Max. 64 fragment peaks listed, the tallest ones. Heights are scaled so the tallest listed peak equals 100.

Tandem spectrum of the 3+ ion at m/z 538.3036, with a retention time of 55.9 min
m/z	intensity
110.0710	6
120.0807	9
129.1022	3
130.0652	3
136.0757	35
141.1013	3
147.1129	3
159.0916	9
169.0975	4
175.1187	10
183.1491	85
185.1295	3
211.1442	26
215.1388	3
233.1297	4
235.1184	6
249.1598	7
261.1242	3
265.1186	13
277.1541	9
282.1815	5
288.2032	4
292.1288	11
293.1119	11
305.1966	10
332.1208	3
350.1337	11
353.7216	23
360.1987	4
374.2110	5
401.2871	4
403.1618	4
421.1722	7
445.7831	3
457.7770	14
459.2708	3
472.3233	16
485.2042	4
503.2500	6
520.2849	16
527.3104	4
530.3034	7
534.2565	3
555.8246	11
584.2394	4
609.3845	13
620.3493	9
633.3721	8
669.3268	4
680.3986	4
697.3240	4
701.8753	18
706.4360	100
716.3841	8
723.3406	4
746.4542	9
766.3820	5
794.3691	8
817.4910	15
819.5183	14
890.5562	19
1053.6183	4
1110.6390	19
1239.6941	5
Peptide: PIYEGYALPHAIIR [45%]; alternatively PIYEGYALPHAILR [45%]
Observed mass: 1611.889 Da
Matched peaks for the leading candidate: 706.4360 is y6+ | 183.1491 is a2+ | 136.0757 is imm. Y | 211.1442 is b2+ | 353.7216 is y6++ | 1110.6390 is y10+ | 890.5562 is y8+ | 701.8753 is y12++ | 472.3233 is y4+ | 819.5183 is y7+ | 609.3845 is y5+ | 265.1186 is YE-CO internal | 293.1119 is YE internal | 350.1337 is YEG internal | 555.8246 is y10++ | 292.1288 is GYA internal | 175.1187 is y1+ | 305.1966 is y5++ | 277.1541 is IY internal | 620.3493 is y11++ | 794.3691 is b7+ | 249.1598 is IY-CO internal | 421.1722 is EGYA internal | 110.0710 is imm. H | 503.2500 is b4+ | 235.1184 is PH internal | 766.3820 is a7+ | 1239.6941 is y11+ | 282.1815 is ALP internal | 374.2110 is b3+ | 401.2871 is y3+ | 723.3406 is b6+ | 1053.6183 is y9+ | 288.2032 is y2+ | 527.3104 is y9++ | 185.1295 is AL internal | 445.7831 is y8++

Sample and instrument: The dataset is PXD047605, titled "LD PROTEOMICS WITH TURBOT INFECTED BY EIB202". Organism(s): Scophthalmus maximus. The sample: material: liver lipid droplets; time: 48 hours post-injection; treatment: PBS injection (control). Proteolytic enzyme: trypsin. Run on Q Exactive HF, fragmented with HCD.